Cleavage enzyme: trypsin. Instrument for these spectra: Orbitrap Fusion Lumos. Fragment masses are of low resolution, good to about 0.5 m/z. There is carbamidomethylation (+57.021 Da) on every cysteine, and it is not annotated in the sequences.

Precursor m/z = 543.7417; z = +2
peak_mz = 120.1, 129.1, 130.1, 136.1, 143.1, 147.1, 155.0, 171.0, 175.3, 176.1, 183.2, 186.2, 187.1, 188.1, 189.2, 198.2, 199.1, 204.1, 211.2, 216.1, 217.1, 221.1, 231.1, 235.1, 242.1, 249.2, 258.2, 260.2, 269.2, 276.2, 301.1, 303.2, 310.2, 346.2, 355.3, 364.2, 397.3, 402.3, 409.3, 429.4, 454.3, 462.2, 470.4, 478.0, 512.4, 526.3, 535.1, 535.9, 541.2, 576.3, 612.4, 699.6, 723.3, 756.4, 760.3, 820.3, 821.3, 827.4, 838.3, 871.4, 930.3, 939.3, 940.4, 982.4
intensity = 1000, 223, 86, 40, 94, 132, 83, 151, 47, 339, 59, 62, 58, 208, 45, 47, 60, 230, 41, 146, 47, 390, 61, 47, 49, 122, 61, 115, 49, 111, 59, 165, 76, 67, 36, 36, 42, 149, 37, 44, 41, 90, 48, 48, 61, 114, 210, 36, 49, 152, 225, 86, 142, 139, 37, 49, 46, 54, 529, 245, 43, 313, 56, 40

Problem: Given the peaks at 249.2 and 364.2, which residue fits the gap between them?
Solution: Here the gap is 115.0, a match for aspartate (D) with its residue mass of 115.0.

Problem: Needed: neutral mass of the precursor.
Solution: M = (m/z − 1.00728) × 2 = 1085.469 Da.

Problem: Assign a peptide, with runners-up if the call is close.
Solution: FTDFNGEEK
Match confidence: 0.99
Close rivals: none close

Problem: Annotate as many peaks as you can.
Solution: {"147.1": "y1", "276.2": "y2", "462.2": "y4", "576.3": "y5", "723.3": "y6", "838.3": "y7", "939.3": "y8", "470.4": "y8++", "249.2": "b2", "364.2": "b3", "129.1": "y1-H2O", "820.3": "y7-H2O", "231.1": "b2-H2O", "346.2": "b3-H2O", "221.1": "a2"}